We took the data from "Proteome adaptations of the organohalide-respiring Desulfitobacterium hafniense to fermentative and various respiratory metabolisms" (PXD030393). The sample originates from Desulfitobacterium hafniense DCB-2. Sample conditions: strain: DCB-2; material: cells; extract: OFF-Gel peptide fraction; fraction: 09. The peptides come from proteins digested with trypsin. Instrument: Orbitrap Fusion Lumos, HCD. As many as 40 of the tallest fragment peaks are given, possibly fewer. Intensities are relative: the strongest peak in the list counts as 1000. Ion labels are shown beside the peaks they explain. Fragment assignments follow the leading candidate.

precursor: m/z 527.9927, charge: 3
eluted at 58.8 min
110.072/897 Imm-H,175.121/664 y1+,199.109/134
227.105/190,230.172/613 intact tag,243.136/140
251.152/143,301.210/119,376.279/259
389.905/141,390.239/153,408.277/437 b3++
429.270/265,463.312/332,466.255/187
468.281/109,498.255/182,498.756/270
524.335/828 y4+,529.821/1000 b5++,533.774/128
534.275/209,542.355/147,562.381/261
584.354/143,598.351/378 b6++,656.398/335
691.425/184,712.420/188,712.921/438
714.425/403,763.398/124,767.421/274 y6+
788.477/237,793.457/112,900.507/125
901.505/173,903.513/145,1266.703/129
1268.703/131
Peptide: (+229.16)-LK(+229.16)DQDHLVR - 55% / (+229.16)-IK(+229.16)DQDHLVR - 40%
Mass alone cannot separate the I and L versions.
Neutral mass: 1580.956 Da